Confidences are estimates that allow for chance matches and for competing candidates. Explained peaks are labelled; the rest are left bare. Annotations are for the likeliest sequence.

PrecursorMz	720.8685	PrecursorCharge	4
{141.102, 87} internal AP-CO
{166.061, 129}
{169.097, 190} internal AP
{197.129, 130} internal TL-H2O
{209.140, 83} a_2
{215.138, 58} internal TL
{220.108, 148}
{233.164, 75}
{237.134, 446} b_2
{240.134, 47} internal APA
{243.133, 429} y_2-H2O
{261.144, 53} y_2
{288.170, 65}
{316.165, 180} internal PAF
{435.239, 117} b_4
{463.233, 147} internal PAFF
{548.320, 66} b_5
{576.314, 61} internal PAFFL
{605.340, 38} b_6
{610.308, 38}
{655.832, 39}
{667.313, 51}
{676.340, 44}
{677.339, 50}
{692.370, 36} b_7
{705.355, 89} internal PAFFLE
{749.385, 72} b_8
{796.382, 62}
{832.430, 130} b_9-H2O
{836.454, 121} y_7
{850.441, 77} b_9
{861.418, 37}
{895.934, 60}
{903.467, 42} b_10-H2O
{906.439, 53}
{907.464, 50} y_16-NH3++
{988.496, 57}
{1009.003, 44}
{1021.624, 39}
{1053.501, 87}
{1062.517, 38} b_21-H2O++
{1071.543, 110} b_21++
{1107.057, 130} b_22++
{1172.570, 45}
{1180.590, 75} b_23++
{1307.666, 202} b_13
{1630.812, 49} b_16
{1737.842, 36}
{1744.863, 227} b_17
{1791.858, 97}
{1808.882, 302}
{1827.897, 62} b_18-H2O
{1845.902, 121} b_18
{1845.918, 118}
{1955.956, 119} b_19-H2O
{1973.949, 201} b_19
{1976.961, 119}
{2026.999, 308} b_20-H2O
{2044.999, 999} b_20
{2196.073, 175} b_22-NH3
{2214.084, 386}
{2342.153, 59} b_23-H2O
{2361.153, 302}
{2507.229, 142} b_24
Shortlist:
- VHPTLGSGTAETRPPENTQAPAFFLEL | 0.99
Mods: none
Calculated monoisotopic mass: 2879.4454 Da
Precursor mass error: -0.2 ppm
Share of listed intensity explained: 70%
Cleavages seen: 18 of 26
Protein: Serine/threonine-protein kinase/endoribonuclease IRE2 (ERN2, Q76MJ5)
Neutral mass: 2879.445 Da
Peptide ends: one end was not made by the enzyme
Residues the ladder does not order: V1-H2, P3-T4, A10-R13, P14-E16, E26-L27

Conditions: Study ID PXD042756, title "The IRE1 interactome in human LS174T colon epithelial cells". This one is from Homo sapiens. The enzyme used for digestion was trypsin. The experiment used Q Exactive as its mass spectrometer. The software merged each recognised isotope cluster into one peak at charge 1.